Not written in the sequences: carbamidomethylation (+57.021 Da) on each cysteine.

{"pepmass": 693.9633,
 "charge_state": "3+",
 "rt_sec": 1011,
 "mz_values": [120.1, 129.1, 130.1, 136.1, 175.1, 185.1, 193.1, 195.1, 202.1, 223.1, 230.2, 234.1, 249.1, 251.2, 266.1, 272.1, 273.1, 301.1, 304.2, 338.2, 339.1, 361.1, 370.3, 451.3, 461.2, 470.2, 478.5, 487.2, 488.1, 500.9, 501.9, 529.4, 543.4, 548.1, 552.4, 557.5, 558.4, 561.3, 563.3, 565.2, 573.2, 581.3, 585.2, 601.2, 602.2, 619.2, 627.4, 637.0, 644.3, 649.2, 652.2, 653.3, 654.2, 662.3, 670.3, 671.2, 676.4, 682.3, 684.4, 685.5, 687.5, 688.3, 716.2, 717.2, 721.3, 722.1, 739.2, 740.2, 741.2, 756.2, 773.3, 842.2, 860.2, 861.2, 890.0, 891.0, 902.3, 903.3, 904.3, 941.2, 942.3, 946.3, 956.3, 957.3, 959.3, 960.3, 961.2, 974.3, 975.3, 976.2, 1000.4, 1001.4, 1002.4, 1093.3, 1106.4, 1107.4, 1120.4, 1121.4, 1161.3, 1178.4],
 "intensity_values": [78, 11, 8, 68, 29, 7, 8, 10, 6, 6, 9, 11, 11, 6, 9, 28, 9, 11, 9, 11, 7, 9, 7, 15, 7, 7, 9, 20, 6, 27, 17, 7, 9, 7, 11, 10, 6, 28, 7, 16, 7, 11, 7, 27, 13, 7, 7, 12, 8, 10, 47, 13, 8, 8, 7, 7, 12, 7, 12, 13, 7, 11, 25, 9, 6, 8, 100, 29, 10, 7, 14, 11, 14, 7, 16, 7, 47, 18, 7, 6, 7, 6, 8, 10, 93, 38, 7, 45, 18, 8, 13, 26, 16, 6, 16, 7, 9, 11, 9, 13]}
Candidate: RDSQNN[Deamidated]GSNFGYSSNFER - 80%; or RDSQN[Deamidated]NGSNFGYSSNFER - 10%
Same sequence; the site is what is uncertain.
Protein's organism: Drosophila melanogaster; Measured neutral mass: 2078.868 Da
Annotated peaks (best match):
- imm. F, 120.1
- a1, 129.1
- imm. Y, 136.1
- y1, 175.1
- b2, 272.1
- b5^2, 301.1
- y2, 304.2
- y6^2, 370.3
- y3, 451.3
- b4, 487.2
- b4 13C, 488.1
- y4-NH3, 548.1
- b10-H2O^2, 552.4
- b10^2, 561.3
- y4, 565.2
- a5, 573.2
- b5, 601.2
- b5 13C, 602.2
- y5, 652.2
- y5 13C, 653.3
- b12-H2O^2, 662.3
- b6, 716.2
- b6 13C, 717.2
- y6-H2O, 721.3
- y6, 739.2
- b7-NH3, 756.2
- b7, 773.3
- b8, 860.2
- y7, 902.3
- y7 13C, 903.3
- y8-NH3, 942.3
- b9-H2O, 956.3
- y8, 959.3
- y8 13C, 960.3
- b9, 974.3
- b9 13C, 975.3
- y9, 1106.4
- y9 13C, 1107.4
- b10, 1121.4
- b11, 1178.4

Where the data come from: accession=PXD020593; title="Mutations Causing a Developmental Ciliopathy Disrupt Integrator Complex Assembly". Organisms in this study: Drosophila melanogaster and Homo sapiens. The sample: strain: S2. The proteins had been digested by trypsin. Acquisition was done on Orbitrap Fusion. Low-resolution MS/MS; allow 0.5 m/z on fragment masses.